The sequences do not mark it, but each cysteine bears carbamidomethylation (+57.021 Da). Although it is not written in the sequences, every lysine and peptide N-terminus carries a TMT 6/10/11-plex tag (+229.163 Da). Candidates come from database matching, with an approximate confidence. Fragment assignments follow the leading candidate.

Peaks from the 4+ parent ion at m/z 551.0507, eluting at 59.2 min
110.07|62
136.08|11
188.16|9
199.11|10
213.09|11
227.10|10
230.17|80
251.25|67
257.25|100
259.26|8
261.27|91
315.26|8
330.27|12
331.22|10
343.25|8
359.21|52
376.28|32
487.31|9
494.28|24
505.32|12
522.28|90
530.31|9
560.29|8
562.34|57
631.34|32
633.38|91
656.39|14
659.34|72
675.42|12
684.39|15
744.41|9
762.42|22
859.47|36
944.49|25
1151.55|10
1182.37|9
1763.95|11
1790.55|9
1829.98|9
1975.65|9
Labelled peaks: 633.38 (y4), 522.28 (b2), 230.17 (whole tag), 659.34 (b3), 110.07 (immonium H), 562.34 (y3), 359.21 (b1), 859.47 (y6), 631.34 (a3), 376.28 (y1), 494.28 (a2), 762.42 (y5), 684.39 (internal-PDKN), 505.32 (y2), 136.08 (immonium Y), 213.09 (internal-PD), 199.11 (internal-PE-CO), 227.10 (internal-PE), 331.22 (a1), 487.31 (y2-H2O), 744.41 (y5-H2O)
Call: EYHPDKNPEAGEK 0.99
PTMs: only the fixed ones | Theoretical neutral mass: 2200.1733 Da | Error: +0.2 ppm | Bond coverage: 9 of 12 | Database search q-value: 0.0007

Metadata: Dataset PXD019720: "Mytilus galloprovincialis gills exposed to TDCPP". Sample source (organism): Mytilus galloprovincialis. Conditions of this sample: run type: fraction series; material: gills; mixed conditions: control, solvent control (acetone) and TDCPP 10 µg/L at 7 and 28 days; extract: high pH reversed-phase peptide fraction; fraction: fraction 3. Digestion was done with trypsin. Recorded on LTQ Orbitrap Elite.